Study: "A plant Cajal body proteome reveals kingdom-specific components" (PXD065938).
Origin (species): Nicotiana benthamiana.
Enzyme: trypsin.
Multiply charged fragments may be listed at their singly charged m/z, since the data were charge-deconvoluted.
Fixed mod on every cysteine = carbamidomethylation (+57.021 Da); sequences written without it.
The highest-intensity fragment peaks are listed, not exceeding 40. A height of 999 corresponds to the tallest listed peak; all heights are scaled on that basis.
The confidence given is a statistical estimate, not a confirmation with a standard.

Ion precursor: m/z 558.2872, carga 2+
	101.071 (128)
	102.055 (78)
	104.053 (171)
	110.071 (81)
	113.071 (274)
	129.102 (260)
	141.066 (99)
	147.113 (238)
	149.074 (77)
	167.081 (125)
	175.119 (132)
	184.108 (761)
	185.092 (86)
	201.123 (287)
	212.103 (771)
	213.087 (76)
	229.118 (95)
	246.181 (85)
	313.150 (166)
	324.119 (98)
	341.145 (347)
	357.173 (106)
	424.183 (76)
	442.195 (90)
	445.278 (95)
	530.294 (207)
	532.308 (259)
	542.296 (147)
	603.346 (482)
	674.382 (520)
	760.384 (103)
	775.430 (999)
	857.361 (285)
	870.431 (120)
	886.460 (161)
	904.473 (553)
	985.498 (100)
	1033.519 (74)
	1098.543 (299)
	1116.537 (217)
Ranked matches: {"[Delta:H(2)C(2)]-NAETAASAQVK": "85%"}
Mods: an acetaldehyde adduct on the N-terminus | Error: -1.8 ppm | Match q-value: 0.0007 | Stretches of unproven order: A8-Q9
What each peak is:
101.071 Imm-Q
102.055 Imm-E
113.071 a(1)
129.102 y(1)-18
141.066 b(1)
147.113 y(1)
184.108 a(2)
212.103 b(2)
246.181 y(2)
313.150 a(3)
324.119 b(3)-17
341.145 b(3)
424.183 b(4)-18
442.195 b(4)
445.278 y(4)
532.308 y(5)
603.346 y(6)
674.382 y(7)
775.430 y(8)
886.460 y(9)-18
904.473 y(9)